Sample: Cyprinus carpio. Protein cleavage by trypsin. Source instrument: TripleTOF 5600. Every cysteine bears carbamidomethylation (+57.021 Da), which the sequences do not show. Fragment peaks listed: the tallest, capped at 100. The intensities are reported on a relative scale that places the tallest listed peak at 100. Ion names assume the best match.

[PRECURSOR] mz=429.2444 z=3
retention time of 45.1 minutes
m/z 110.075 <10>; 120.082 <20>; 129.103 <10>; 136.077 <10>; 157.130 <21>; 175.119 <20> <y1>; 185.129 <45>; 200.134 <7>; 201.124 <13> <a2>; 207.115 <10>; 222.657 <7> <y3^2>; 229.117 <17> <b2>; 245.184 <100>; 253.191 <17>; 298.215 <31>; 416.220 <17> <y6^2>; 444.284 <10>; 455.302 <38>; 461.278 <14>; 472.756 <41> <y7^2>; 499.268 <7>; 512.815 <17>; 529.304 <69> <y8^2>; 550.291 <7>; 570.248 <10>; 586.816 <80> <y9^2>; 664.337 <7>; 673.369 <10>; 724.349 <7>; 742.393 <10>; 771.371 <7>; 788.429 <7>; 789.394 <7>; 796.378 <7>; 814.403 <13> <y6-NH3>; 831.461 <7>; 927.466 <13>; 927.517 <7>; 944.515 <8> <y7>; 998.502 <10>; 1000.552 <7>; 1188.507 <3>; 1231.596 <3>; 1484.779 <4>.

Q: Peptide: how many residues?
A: 10 amino acid residues.

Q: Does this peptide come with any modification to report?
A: Negative.

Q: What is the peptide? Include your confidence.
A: IDLLEEELRR (prob. 99%)

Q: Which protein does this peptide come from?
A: Desmoplakin a (dspa, A0A8C1SCN8), residues 1060 to 1069; number of other genes with the same peptide: 7.

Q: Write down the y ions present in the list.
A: y1, y3, y6, y7, y8 and y9.